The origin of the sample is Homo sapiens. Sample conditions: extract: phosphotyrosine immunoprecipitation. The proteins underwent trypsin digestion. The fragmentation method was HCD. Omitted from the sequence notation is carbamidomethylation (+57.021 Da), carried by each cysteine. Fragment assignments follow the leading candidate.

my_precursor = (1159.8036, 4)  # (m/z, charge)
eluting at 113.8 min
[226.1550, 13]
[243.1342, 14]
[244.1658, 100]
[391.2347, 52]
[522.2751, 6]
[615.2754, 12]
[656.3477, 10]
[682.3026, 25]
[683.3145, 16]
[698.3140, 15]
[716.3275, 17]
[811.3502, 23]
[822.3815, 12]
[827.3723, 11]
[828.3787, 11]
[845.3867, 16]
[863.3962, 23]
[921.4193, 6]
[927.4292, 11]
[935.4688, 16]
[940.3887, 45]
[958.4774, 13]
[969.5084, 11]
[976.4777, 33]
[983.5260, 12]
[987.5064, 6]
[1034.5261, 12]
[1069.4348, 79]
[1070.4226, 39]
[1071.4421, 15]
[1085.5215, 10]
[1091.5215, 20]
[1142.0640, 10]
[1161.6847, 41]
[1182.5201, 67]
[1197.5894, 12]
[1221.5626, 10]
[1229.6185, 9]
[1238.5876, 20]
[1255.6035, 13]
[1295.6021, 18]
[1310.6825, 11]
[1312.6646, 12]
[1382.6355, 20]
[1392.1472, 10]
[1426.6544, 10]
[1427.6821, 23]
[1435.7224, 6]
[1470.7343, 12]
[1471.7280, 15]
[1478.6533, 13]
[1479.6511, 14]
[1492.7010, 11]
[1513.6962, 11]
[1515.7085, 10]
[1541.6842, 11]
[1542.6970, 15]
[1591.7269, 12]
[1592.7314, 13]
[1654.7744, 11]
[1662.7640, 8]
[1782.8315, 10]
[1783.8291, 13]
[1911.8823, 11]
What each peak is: [(244.1658, "y2"), (391.2347, "y3"), (522.2751, "y4"), (682.3026, "y5"), (811.3502, "y6"), (940.3887, "y7"), (1069.4348, "y8"), (1182.5201, "y9"), (1382.6355, "y11"), (1513.6962, "y12"), (1911.8823, "y16"), (1255.6035, "y21 2+"), (1392.1472, "y23 2+"), (1427.6821, "y24 2+"), (615.2754, "b5"), (716.3275, "b6"), (863.3962, "b7"), (976.4777, "b8"), (1091.5215, "b9"), (1238.5876, "b10"), (1295.6021, "b11"), (1426.6544, "b12"), (1541.6842, "b13"), (1654.7744, "b14"), (1782.8315, "b15"), (226.1550, "y2-H2O"), (683.3145, "y11-NH3 2+"), (698.3140, "b6-H2O"), (845.3867, "b7-H2O"), (958.4774, "b8-H2O"), (1662.7640, "b29-NH3 2+"), (243.1342, "IE internal"), (1542.6970, "b13 iso1"), (1783.8291, "b15 iso1")]
Candidate: EGIEWTFIDFGMDLQACIDLIEKPMGIMSILEEECMFPK
Probability correct: 98%
Modified residues: only the fixed ones | Chemical formula: C207H319N45O63S6 | Theoretical neutral mass: 4635.1466 Da | Mass error: +8.3 ppm | Share of listed intensity explained: 67% | Neutral mass: 4635.185 Da | Order not fixed by the main ion series: E1-W5, C17-I18, D19-K23, P24-I27, S29-I30, P38-K39